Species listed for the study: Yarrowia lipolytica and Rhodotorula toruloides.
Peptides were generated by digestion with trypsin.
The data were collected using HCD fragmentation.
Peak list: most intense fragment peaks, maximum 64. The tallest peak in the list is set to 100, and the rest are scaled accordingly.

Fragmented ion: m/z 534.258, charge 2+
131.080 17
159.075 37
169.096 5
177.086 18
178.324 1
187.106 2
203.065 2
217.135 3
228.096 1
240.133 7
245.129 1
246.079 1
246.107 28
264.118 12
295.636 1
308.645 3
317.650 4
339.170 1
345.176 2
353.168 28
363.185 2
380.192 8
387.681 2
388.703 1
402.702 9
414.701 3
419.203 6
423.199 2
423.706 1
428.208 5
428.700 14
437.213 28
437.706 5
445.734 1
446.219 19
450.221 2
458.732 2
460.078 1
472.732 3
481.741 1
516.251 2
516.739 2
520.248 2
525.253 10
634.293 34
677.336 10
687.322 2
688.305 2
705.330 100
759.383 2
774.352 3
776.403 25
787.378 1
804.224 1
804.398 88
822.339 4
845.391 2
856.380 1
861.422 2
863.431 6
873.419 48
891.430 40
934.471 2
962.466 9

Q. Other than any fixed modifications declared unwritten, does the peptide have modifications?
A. No, there is none to report.

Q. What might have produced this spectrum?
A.
1) RFDTNAVSAS [very strong, 99%]

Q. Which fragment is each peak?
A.
- 177.086: y2 +AS
- 264.118: y3 +S
- 363.185: y4 +V
- 419.203: b3 +RFD
- 520.248: b4 +T
- 634.293: b5 +N
- 317.650: b5++
- 705.330: b6 +A
- 353.168: b6++
- 804.398: b7 +V
- 402.702: b7++
- 891.430: b8 +S
- 446.219: b8++
- 962.466: b9 +A
- 481.741: b9++
- 159.075: y2-H2O
- 246.107: y3-H2O
- 345.176: y4-H2O
- 308.645: b5-H2O++
- 687.322: b6-H2O
- 688.305: b6-NH3
- 787.378: b7-NH3
- 873.419: b8-H2O
- 437.213: b8-H2O++
- 437.706: b8-NH3++
- 472.732: b9-H2O++
- 677.336: a6
- 776.403: a7
- 863.431: a8
- 934.471: a9
- 525.253: p-H2O++
- 169.096: VS-H2O internal
- 187.106: VS internal

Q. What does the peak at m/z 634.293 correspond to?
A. The annotation at m/z 634.293 is b5, which stands for the first 5 residues (RFDTN), charge 1+.

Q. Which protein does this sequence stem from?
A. BY PROTMAP: gi|342320734|gb|EGU12673.1| Proteophosphoglycan ppg4 [Rhodotorula glutinis ATCC 204091] (FGENESH: predicted gene_1.530, A0A0K3C4U4, Rhodotorula toruloides), residues 155 to 164; number of other genes with the same peptide: 3.

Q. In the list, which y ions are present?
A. y2, y3 and y4.

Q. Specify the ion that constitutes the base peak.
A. m/z 705.330 represents b6, namely the first 6 residues (RFDTNA), charge 1+.